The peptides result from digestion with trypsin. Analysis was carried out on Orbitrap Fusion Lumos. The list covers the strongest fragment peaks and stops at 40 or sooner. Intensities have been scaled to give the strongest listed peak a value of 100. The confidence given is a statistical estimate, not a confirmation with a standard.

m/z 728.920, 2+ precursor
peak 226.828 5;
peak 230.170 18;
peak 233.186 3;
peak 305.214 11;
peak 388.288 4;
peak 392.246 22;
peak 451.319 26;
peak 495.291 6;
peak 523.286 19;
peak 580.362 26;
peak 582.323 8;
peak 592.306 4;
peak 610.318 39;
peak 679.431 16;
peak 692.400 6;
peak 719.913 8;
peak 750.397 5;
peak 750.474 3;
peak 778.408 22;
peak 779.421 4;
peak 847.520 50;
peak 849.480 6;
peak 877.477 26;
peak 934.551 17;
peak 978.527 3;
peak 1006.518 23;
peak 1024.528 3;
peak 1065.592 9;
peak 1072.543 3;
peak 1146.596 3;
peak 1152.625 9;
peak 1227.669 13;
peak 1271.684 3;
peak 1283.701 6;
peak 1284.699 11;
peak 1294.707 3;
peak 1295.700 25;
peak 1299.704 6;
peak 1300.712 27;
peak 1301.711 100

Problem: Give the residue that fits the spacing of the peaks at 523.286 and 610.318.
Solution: Difference 87.032, in line with serine (S) (residue mass 87.032).

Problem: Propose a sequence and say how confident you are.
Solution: [TMTpro]-SMSPAVEK[TMTpro] - almost certain, 99%

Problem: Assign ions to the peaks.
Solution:
847.520  y5
610.318  b3
451.319  y1
877.477  b6
580.362  y2
1006.518  b7
778.408  b5
392.246  b1
523.286  b2
934.551  y6
679.431  y3
305.214  whole tag
1065.592  y7
582.323  a3
719.913  precursor-H2O^2+
849.480  a6
495.291  a2
592.306  b3-H2O
978.527  a7
750.474  y4

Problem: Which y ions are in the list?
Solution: y1, y2, y3, y4, y5, y6 and y7.

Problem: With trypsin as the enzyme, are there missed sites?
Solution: No missed cleavages.